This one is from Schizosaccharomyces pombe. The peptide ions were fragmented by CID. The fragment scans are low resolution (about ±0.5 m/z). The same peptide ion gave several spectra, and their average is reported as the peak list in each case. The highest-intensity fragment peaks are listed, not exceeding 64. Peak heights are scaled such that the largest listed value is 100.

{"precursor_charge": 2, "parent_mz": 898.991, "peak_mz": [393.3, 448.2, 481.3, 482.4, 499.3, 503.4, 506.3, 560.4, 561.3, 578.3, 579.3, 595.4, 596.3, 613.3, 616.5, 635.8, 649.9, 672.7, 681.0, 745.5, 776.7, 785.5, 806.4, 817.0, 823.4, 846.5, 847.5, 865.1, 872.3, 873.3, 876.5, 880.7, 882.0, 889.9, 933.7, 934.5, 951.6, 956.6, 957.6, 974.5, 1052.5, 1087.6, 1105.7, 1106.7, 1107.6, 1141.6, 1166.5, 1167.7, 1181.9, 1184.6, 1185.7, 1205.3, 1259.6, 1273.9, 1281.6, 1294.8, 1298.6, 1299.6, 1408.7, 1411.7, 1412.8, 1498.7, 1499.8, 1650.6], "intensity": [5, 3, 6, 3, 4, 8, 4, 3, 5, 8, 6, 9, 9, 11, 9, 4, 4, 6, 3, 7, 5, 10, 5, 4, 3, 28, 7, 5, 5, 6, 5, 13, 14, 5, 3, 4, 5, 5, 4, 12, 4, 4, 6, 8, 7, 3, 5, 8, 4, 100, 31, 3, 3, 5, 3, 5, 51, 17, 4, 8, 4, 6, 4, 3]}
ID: LNASLNPLQTEINELK, 99%
Mods: none
Chemical formula: C78H133N21O27
Share of listed intensity explained: 69%
Bonds covered: 12 of 15
Protein's organism: Schizosaccharomyces pombe
Order not shown by the fragments: L1-N2, E14-K16
Annotated peaks:
- y10, 1184.6
- y11, 1298.6
- y10 isotope, 1185.7
- y7, 846.5
- y11 isotope, 1299.6
- y8, 974.5
- b6, 613.3
- y14++, 785.5
- b6-H2O, 595.4
- y5, 616.5
- y4, 503.4
- y12, 1411.7
- y10-NH3, 1167.7
- y6, 745.5
- y7 isotope, 847.5
- y13, 1498.7
- b5-H2O, 481.3
- y8-H2O, 956.6
- y10-H2O, 1166.5
- b8-NH3, 806.4
- b12, 1294.8
- b9, 951.6
- b9-NH3, 934.5
- y11++, 649.9
- y9, 1087.6
- y12 isotope, 1412.8
- b5, 499.3
- b13, 1408.7
- b10, 1052.5
- y13 isotope, 1499.8
- b8, 823.4
- y11-NH3, 1281.6